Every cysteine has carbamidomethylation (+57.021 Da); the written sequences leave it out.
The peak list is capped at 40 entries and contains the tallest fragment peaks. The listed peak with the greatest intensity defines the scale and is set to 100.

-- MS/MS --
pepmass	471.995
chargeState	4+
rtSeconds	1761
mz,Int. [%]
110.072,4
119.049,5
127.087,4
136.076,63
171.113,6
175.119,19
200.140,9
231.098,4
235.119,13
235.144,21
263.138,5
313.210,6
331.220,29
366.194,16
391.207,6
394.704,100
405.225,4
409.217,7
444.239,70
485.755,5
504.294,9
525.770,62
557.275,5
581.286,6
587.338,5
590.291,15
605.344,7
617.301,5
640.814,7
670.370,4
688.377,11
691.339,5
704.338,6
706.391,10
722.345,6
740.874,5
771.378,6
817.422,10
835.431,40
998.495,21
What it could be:
1. LGPHVTTEYVGPSSERR 99%
Mods: none
Chemical formula: C81H129N25O27
Theoretical neutral mass: 1883.9490 Da
Share of listed intensity explained: 92%
Source protein: Thrombospondin-2 (THBS2, P35442)
Species: Homo sapiens
Precursor neutral mass: 1883.951 Da
Order taken from the database: L1-G2, P3-H4, P12-E15
Peak identities: 110.072 (H immonium) | 136.076 (Y immonium) | 171.113 (b2) | 175.119 (y1) | 231.098 (internal-TE) | 235.119 (internal-PH) | 235.144 (internal-YV-CO) | 263.138 (internal-YV) | 313.210 (y2-H2O) | 331.220 (y2) | 366.194 (y6²⁺) | 391.207 (internal-GPHV) | 394.704 (y7²⁺) | 405.225 (b4) | 409.217 (b8-H2O²⁺) | 444.239 (y8²⁺) | 504.294 (b5) | 525.770 (y9²⁺) | 581.286 (y10-H2O²⁺) | 590.291 (y10²⁺) | 605.344 (b6) | 617.301 (y5-NH3) | 640.814 (y11²⁺) | 688.377 (b7-H2O) | 691.339 (y12²⁺) | 706.391 (b7) | 740.874 (y13²⁺) | 771.378 (y7-NH3) | 817.422 (b8-H2O) | 835.431 (b8) | 998.495 (b9)

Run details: The specimen is from Homo sapiens. The peptides come from proteins digested with trypsin. Precursors were fragmented using HCD.